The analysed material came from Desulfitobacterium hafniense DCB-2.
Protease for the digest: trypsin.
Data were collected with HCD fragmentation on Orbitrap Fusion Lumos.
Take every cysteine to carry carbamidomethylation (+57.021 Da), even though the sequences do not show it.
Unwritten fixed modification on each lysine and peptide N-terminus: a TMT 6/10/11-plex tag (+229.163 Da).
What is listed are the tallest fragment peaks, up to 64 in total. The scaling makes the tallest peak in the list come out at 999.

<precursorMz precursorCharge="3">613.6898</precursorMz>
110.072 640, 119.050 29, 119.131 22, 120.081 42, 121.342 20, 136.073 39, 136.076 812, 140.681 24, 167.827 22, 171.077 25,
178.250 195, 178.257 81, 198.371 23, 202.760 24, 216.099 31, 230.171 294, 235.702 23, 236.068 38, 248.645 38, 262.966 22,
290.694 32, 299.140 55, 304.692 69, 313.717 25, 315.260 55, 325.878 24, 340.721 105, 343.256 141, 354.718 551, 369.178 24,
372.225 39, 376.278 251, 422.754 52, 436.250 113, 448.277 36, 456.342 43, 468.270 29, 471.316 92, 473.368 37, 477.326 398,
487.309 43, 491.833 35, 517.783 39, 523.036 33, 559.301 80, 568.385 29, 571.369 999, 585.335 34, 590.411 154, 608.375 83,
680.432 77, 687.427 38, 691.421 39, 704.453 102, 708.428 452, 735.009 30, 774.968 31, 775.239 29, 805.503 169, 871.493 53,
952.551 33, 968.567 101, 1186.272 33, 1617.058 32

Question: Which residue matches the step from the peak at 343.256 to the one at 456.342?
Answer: gap=113.086; residue=leucine or isoleucine (L/I); residue mass=113.084

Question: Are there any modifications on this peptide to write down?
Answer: No, there is none to report.

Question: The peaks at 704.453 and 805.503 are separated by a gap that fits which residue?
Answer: The observed gap, 101.050, agrees with the residue mass of threonine (T), 101.048.

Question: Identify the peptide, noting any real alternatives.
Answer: LLDHYYTNITK
Match confidence: very high

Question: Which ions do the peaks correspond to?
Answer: 110.072 imm. H | 136.076 imm. Y | 216.099 int(TN) | 230.171 cleaved tag | 315.260 a1 | 343.256 b1 | 354.718 b4++ | 376.278 y1 | 436.250 b5++ | 456.342 b2 | 477.326 y2 | 517.783 b6++ | 559.301 b7-H2O++ | 571.369 b3 | 590.411 y3 | 680.432 a4 | 687.427 y4-NH3 | 704.453 y4 | 708.428 b4 | 805.503 y5 | 871.493 b5 | 968.567 y6